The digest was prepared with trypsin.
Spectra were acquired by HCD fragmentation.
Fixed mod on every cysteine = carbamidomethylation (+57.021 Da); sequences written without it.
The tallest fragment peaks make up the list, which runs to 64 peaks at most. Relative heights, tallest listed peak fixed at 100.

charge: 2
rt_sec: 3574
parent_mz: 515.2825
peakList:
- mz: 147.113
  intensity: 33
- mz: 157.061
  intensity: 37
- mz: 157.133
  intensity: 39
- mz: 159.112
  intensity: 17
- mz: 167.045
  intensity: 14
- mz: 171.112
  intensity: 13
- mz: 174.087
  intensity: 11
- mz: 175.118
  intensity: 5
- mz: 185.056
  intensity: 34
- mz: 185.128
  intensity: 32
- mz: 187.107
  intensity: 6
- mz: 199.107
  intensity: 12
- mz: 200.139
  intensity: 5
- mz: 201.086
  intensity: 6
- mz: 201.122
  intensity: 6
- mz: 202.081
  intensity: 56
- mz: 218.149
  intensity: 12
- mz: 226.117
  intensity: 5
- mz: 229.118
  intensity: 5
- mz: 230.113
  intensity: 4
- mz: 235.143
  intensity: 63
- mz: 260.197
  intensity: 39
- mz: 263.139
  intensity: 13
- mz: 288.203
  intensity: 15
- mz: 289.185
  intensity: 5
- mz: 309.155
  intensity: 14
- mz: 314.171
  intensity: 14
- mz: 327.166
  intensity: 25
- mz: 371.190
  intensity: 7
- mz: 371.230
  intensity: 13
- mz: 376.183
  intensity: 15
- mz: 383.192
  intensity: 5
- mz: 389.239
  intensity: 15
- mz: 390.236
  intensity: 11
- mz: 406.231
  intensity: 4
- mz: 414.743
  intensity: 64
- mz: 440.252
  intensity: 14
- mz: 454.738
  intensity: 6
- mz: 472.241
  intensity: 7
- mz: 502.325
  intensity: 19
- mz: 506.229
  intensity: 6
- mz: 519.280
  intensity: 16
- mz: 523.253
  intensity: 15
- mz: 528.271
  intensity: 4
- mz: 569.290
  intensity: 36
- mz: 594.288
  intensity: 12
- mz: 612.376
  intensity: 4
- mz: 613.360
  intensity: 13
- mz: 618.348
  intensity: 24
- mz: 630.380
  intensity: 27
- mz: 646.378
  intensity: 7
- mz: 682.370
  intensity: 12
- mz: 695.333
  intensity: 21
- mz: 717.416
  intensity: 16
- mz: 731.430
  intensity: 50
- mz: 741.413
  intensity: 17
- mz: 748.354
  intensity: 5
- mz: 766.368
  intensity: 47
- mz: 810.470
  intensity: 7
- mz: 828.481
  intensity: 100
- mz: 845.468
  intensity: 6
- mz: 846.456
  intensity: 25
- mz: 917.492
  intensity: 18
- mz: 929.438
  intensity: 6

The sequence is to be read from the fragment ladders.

Neutral mass 1028.550 Da (precursor m/z 515.2825, 2+).

y ladder as read from the C-terminus, with water plus a proton (19.018) as the base:
y1 147.113: +128.095 = K
y2 260.197: +113.084 = L/I
y3 389.239: +129.042 = E
y4 502.325: +113.086 = L/I
y5 630.380: +128.055 = Q
y6 731.430: +101.050 = T
y7 828.481: +97.051 = P
Last y -> MH+ (whole peptide): 201.08 = possibly N + S

These singly charged ions give only part of the sequence: <201.08>PTQLELK. Each L may be isoleucine.

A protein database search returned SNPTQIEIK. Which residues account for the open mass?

The gap of 201.08 is SN, calculated 201.075.
Its calculated mass is 1028.550 Da, and the precursor gives 1028.550.

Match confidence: 99%
Fragment assignments: [(147.113, "y1"), (260.197, "y2"), (389.239, "y3"), (502.325, "y4"), (630.380, "y5"), (731.430, "y6"), (828.481, "y7"), (414.743, "y7(2+)"), (202.081, "b2"), (371.230, "y3-H2O"), (612.376, "y5-H2O"), (613.360, "y5-NH3"), (810.470, "y7-H2O"), (406.231, "y7-NH3(2+)"), (185.056, "b2-NH3"), (174.087, "a2"), (171.112, "internal PT-CO"), (199.107, "internal PT"), (230.113, "internal TQ"), (309.155, "internal PTQ-H2O"), (327.166, "internal PTQ"), (371.190, "internal QIE"), (440.252, "internal PTQI"), (472.241, "internal TQIE"), (569.290, "internal PTQIE")]
Probably co-isolated: VYATAFNDK (2+, m/z 514.76): b2 263.139, y3 376.183, y4 523.253, y5 594.288, y6 695.333, y7 766.368, y8 929.438